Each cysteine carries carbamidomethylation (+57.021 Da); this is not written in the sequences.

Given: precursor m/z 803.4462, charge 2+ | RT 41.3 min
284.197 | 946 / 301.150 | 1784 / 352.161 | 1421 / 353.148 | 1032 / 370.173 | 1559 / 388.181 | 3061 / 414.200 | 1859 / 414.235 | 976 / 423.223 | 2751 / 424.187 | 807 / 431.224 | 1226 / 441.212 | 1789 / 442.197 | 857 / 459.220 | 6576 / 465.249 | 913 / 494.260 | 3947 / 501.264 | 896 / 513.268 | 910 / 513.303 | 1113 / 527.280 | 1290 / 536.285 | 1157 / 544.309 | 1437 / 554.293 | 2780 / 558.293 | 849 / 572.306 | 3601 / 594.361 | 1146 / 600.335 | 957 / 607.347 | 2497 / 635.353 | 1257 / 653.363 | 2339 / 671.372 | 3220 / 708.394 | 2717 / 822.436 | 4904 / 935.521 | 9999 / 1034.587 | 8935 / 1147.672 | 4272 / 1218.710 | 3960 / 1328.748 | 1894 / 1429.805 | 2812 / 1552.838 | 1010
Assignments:
* 423.223 = y3
* 494.260 = y4
* 607.347 = y5
* 708.394 = y6
* 822.436 = y7
* 935.521 = y8
* 1034.587 = y9
* 1147.672 = y10
* 1218.710 = y11
* 388.181 = b4
* 459.220 = b5
* 572.306 = b6
* 671.372 = b7
* 1328.748 = y12-H2O
* 1429.805 = y13-H2O
* 370.173 = b4-H2O
* 441.212 = b5-H2O
* 442.197 = b5-NH3
* 554.293 = b6-H2O
* 653.363 = b7-H2O
* 431.224 = a5
* 544.309 = a6
* 284.197 = int(ALV)
* 301.150 = int(TQA)
* 414.235 = int(TQAL)
ID: ASTQALVLNTLAFEK (firm, 99%)
Mods: none
Formula: C72H120N18O23
Monoisotopic mass: 1604.8774 Da
Mass error: +0.3 ppm
Bond coverage: 9 of 14
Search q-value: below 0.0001
Order not shown by the fragments: A1-Q4, F13-K15

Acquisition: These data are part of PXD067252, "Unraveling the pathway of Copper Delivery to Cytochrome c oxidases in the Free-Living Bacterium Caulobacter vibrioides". The biological source of the sample is Caulobacter vibrioides NA1000. The proteins had been digested by trypsin. Note that the instrument was timsTOF Pro.